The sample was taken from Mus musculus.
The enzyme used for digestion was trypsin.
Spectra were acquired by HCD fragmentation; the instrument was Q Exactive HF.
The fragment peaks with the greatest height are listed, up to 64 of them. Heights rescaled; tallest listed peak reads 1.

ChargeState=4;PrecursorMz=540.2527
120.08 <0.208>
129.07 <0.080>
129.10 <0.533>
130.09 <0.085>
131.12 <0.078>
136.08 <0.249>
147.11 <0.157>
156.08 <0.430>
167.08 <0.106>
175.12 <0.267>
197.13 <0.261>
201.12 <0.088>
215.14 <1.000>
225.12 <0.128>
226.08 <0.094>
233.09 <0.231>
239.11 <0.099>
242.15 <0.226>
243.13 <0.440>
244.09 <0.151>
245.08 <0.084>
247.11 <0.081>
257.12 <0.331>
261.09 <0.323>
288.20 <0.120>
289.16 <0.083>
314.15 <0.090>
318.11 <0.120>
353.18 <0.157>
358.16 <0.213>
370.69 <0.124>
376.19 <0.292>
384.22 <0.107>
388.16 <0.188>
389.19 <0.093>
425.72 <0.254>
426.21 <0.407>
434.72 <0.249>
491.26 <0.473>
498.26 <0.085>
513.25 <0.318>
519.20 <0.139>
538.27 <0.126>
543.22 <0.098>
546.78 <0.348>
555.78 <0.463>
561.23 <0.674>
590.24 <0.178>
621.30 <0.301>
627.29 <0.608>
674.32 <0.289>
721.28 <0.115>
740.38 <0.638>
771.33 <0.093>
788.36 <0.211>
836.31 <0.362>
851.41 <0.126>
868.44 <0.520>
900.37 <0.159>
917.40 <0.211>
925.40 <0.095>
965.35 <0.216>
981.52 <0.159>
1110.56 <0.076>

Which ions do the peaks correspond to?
[(175.12, "y1 +R"), (289.16, "y2 +N"), (376.19, "y3 +S"), (513.25, "y4 +H"), (627.29, "y5 +N"), (314.15, "y5(2+)"), (740.38, "y6 +L"), (370.69, "y6(2+)"), (868.44, "y7 +Q"), (434.72, "y7(2+)"), (981.52, "y8 +I"), (491.26, "y8(2+)"), (1110.56, "y9 +E"), (555.78, "y9(2+)"), (621.30, "y10(2+) +M"), (389.19, "b3 +KME"), (561.23, "b5 +GD"), (674.32, "b6 +L"), (788.36, "b7 +N"), (917.40, "b8 +E"), (851.41, "y7-NH3"), (425.72, "y7-H2O(2+)"), (426.21, "y7-NH3(2+)"), (546.78, "y9-H2O(2+)"), (543.22, "b5-H2O"), (771.33, "b7-NH3"), (900.37, "b8-NH3"), (215.14, "int(EI-CO)"), (225.12, "int(EI-H2O)"), (226.08, "int(NE-H2O)"), (233.09, "int(ME-CO)"), (242.15, "int(IQ)"), (243.13, "int(EI)"), (244.09, "int(NE)"), (261.09, "int(ME)"), (318.11, "int(MEG)")]

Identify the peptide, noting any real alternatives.
KMEGDLNEMEIQLNHSNR
P(correct): 99%

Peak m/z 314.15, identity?
The ion observed at m/z 314.15 is y5(2+). It represents the last 5 residues (NHSNR), charge 2+.

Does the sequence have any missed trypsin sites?
Total missed: 1 (after K1).

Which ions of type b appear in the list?
b3, b5, b6, b7 and b8.

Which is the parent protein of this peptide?
Myosin-2 (Myh2, G3UW82), residues 1624 to 1641; the same sequence is also encoded elsewhere (other genes: 1).